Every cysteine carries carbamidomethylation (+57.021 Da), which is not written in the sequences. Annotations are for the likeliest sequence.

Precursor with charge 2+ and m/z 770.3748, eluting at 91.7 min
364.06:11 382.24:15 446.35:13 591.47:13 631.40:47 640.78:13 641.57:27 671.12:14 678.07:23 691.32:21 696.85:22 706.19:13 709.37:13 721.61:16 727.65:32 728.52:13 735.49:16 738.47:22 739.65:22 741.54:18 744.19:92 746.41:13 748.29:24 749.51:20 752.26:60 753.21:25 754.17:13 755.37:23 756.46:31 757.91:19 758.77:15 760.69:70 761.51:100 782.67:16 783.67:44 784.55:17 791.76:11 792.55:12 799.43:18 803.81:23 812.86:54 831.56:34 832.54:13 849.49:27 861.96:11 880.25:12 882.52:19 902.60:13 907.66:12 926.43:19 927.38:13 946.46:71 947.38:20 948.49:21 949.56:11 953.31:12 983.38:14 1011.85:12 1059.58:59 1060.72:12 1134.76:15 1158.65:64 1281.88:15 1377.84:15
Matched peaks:
  446.35 y4
  631.40 y6
  831.56 y8
  946.46 y9
  1059.58 y10
  1158.65 y11
  382.24 b2
  709.37 b5
  691.32 b5-H2O
  948.49 b8-H2O
  761.51 precursor-H2O^2
  832.54 y8 iso1
  947.38 y9 iso1
  949.56 b8-H2O iso1
  1060.72 y10 iso1
Peptide call: W[+31.9898]YVIDAEGQTLGR, 90%
Molecular formula: C68H102N18O23 | Monoisotopic mass: 1538.7365 Da | Mass error: -1.0 ppm | Share of listed intensity explained: 32% | Bonds covered: 6 of 12 | Taxon: Staphylococcus aureus | Neutral mass: 1538.735 Da | Order not fixed by the main ion series: W1-Y2, A6-E7, G8-Q9, T10-R13

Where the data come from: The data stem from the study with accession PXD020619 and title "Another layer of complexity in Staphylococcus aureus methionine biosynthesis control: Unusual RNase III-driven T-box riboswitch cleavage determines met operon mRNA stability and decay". Sample organism: Staphylococcus aureus subsp. aureus str. Newman. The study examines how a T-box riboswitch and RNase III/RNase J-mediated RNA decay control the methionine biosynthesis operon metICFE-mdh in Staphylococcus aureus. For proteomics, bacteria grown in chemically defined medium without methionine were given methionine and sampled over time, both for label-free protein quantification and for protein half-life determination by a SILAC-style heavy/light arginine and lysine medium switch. The sample: strain: Newman; material: cells; medium: chemically defined medium without methionine; treatment: methionine addition after methionine deprivation; dose: 10 mM methionine; time: 60 min after methionine addition; method: Orbitrap Elite, label-free. The peptides result from digestion with trypsin. Precursors were fragmented using CID. Fragment masses are of low resolution, good to about 0.5 m/z.